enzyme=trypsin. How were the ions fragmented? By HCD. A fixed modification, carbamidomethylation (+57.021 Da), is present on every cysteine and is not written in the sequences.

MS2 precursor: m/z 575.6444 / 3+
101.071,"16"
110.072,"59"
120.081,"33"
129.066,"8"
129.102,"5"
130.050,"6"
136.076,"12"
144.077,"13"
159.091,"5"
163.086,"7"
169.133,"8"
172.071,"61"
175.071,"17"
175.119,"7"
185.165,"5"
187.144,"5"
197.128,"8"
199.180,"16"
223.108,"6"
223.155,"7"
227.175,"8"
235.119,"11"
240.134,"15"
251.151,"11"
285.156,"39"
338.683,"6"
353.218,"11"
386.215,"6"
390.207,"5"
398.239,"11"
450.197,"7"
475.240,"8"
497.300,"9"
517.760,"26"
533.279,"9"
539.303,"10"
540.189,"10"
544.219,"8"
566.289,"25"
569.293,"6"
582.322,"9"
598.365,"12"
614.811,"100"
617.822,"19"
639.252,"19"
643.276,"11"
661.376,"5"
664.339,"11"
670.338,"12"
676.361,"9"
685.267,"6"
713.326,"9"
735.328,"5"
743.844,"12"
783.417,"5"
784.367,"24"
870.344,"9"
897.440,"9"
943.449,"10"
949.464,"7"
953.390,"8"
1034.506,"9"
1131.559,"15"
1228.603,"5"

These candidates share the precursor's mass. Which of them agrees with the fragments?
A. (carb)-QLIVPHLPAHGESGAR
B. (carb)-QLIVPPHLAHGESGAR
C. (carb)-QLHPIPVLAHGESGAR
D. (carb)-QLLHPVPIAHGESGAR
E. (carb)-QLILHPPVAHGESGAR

B = (carb)-QLIVPPHLAHGESGAR. A count of matched b and y ions gives 13 for A, 16 for B, 7 for C, 9 for D and 8 for E.

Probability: 99%
Assigned peaks: 175.119 y1, 390.207 y4, 713.326 y7, 784.367 y8, 897.440 y9, 1034.506 y10, 517.760 y10 2+, 1131.559 y11, 566.289 y11 2+, 1228.603 y12, 614.811 y12 2+, 664.339 y13 2+, 172.071 b1, 285.156 b2, 398.239 b3, 497.300 b4, 144.077 a1, 129.066 internal GA, 169.133 internal VP-CO, 197.128 internal VP, 199.180 internal LI-CO, 223.155 internal HL-CO, 227.175 internal LI, 235.119 internal PH, 251.151 internal HL, 101.071 Q immonium, 110.072 H immonium